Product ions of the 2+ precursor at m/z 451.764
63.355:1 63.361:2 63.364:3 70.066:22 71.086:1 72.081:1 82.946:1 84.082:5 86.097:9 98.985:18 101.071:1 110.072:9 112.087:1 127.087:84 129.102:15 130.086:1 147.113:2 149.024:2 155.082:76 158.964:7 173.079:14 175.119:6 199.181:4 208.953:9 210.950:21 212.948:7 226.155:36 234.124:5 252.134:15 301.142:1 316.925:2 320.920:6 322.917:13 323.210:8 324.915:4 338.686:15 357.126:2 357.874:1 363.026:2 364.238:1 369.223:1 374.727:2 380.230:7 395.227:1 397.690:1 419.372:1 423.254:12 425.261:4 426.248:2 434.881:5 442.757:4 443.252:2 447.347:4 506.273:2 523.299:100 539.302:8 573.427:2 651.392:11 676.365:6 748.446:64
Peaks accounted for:
m/z 175.12: y1
m/z 369.22: y3
m/z 426.25: y4
m/z 523.30: y5
m/z 651.39: y6
m/z 748.45: y7
m/z 374.73: y7(2+)
m/z 423.25: y8(2+)
m/z 155.08: b2
m/z 252.13: b3
m/z 380.23: b4
m/z 506.27: y5-NH3
m/z 234.12: b3-H2O
m/z 127.09: a2
m/z 442.76: precursor-H2O(2+)
m/z 443.25: precursor-NH3(2+)
m/z 226.16: PK internal
m/z 323.21: PPK internal
m/z 70.07: immonium P
m/z 84.08: immonium K-NH3
m/z 112.09: immonium R-NH3
Likeliest peptide: GPPKPGPPR
Estimated probability: 0.99
Modifications: none; Formula: C41H67N13O10; Explained intensity: 69%; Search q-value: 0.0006; Protein: E3 ubiquitin-protein ligase RNF31 (RNF31, Q96EP0); Residues: 455-463; Precursor neutral mass: 901.513 Da

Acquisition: The sample under study is from Homo sapiens. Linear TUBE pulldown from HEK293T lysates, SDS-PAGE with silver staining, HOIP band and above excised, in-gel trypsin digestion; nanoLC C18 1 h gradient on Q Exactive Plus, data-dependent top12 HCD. Recorded for this sample: strain: HEK293T; material: cells; extract: GST-linear TUBE pulldown, in-gel tryptic digest. Proteins were cut into peptides with trypsin. Fragmentation type: HCD.